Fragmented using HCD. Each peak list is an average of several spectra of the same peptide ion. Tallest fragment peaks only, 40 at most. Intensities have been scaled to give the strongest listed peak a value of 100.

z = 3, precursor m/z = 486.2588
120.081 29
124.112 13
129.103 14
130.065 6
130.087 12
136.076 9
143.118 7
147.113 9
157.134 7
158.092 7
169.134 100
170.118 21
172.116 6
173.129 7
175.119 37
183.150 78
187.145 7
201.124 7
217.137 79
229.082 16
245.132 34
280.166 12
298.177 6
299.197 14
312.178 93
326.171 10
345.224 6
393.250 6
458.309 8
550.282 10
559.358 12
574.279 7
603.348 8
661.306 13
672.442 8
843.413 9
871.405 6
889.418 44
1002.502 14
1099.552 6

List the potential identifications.
LMLPIS(fo)LSFDHR - very high

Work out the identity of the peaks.
ion	m/z
y1+	175.119
y2+	312.178
y4+	574.279
y5+	661.306
y7+	889.418
y8+	1002.502
y9+	1099.552
y9++	550.282
b2+	245.132
y1-NH3+	158.092
y7-H2O+	871.405
a2+	217.137
internal LS-CO	173.129
internal LS	201.124
internal PIS(fo)	326.171
F immonium	120.081